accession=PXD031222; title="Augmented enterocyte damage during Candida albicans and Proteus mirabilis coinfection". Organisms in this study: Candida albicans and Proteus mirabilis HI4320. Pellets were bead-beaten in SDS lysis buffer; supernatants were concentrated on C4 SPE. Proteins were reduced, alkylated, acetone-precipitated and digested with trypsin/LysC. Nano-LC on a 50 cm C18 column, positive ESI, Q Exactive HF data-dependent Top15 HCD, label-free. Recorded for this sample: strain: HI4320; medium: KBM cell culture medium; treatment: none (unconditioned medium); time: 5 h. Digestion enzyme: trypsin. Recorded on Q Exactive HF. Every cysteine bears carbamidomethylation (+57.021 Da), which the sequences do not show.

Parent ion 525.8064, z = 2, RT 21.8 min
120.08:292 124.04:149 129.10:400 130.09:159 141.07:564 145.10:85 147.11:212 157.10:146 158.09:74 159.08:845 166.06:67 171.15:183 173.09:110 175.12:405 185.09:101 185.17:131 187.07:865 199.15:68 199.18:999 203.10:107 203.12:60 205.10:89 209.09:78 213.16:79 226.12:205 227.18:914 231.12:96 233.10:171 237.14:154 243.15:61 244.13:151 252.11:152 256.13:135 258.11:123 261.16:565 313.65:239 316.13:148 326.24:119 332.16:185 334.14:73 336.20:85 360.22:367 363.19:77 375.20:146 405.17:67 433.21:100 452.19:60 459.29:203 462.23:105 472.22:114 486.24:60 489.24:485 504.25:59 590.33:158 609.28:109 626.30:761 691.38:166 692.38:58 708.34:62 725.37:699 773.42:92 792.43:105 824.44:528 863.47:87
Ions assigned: 175.12 -> y1 +R | 375.20 -> y3 +AE | 489.24 -> y4 +N | 626.30 -> y5 +H | 313.65 -> y5²⁺ | 725.37 -> y6 +V | 363.19 -> y6²⁺ | 824.44 -> y7 +V | 227.18 -> b2 +LL | 326.24 -> b3 +V | 158.09 -> y1-NH3 | 472.22 -> y4-NH3 | 609.28 -> y5-NH3 | 708.34 -> y6-NH3 | 199.18 -> a2 | 336.20 -> internal VVH | 452.19 -> internal HNAE
First choice: LLVVHNAER
Match probability: 99%
Formula: C46H79N15O13; Calculated monoisotopic mass: 1049.5982 Da; Error: +0.1 ppm; Share of listed intensity explained: 40%; Bonds covered: 6 of 8; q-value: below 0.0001; Species: Proteus mirabilis; Precursor neutral mass: 1049.598 Da
Apparently also in the isolation window: GEATTMVVNK (2+, m/z 525.27): 147.11 -> y1 | 187.07 -> b2 | 258.11 -> b3 | 261.16 -> y2 | 360.22 -> y3 | 459.29 -> y4 | 590.33 -> y5 | 691.38 -> y6 | 792.43 -> y7 | 863.47 -> y8